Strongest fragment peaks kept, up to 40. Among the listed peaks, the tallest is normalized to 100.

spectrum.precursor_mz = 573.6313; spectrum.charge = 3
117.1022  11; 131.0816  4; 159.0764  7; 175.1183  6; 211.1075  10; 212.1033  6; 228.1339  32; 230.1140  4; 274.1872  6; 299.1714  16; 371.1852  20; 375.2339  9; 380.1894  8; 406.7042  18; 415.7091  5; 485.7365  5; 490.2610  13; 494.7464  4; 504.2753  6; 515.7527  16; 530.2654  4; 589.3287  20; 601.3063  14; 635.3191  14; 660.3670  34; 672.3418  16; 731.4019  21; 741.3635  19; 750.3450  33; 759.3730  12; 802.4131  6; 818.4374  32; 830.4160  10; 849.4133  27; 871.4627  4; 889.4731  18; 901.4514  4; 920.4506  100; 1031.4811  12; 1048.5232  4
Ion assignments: 131.0816 (int(AS-CO)), 159.0764 (int(AS)), 175.1183 (y1), 212.1033 (int(SAA-H2O)), 230.1140 (int(SAA)), 274.1872 (y2), 371.1852 (b9-H2O++), 375.2339 (y3), 380.1894 (b9++), 406.7042 (b10-H2O++), 415.7091 (b10++), 485.7365 (b12-H2O++), 490.2610 (y4), 494.7464 (b12++), 530.2654 (b6), 589.3287 (y5), 601.3063 (b7), 660.3670 (y6), 672.3418 (b8), 731.4019 (y7), 741.3635 (b9-H2O), 759.3730 (b9), 802.4131 (a10), 818.4374 (y8), 830.4160 (b10), 871.4627 (y9-H2O), 889.4731 (y9), 901.4514 (b11)
Shortlist:
1. ARGASSAASAASAAVDTVR (0.99)
Mods: none | Chemical formula: C68H119N25O27 | Calculated mass: 1717.8707 Da | Error: +0.8 ppm | Share of listed intensity explained: 54% | Cleavages seen: 13 of 18 | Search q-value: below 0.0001 | Protein match: Malate dehydrogenase (mdh, B2UKY5) | Organism: Akkermansia muciniphila | Neutral mass: 1717.872 Da | Residues the ladder does not order: A1-S6
Likely interfering peptide: VQAVDMTEVR [z=2] - 228.1339 (b2), 299.1714 (b3), 504.2753 (y4), 635.3191 (y5), 750.3450 (y6), 849.4133 (y7), 920.4506 (y8)

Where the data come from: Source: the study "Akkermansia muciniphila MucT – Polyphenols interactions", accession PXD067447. The sample originates from Akkermansia muciniphila ATCC BAA-835. Conditions of this sample: strain: MucT (ATCC BAA-835); material: cells; medium: basal medium; treatment: vehicle control; time: 21 h. Cleaved with trypsin. Instrument: Orbitrap Exploris 480, HCD.